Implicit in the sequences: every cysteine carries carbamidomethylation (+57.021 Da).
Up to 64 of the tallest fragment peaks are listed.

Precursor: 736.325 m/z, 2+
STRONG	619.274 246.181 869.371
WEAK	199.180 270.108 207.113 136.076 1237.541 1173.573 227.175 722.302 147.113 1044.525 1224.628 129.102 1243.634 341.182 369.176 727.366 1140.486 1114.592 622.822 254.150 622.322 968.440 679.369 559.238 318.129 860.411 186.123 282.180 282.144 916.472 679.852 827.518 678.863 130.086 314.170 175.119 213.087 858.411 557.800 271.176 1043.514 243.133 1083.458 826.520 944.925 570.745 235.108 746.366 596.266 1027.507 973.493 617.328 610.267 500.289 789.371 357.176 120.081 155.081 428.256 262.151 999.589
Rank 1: AYPGDVFYCHSR (prob. 99%)
PTMs: only the fixed ones; Monoisotopic mass: 1470.6350 Da; Matched intensity: 42%; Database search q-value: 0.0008; Precursor neutral mass: 1470.635 Da
Fragment annotation: 175.119 (y1), 262.151 (y2), 559.238 (y4), 722.302 (y5), 869.371 (y6), 968.440 (y7), 1083.458 (y8), 1140.486 (y9), 570.745 (y9(2+)), 1237.541 (y10), 619.274 (y10(2+)), 235.108 (b2), 610.267 (y10-H2O(2+)), 207.113 (a2), 270.108 (internal-PGD), 369.176 (internal-PGDV), 120.081 (Imm-F), 136.076 (Imm-Y)

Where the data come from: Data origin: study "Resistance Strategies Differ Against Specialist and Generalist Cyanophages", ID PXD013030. Conditions of this sample: organism: Synechococcus; treatment: cyanophage infection. Digested with trypsin. Fragmentation: HCD; instrument: Q Exactive.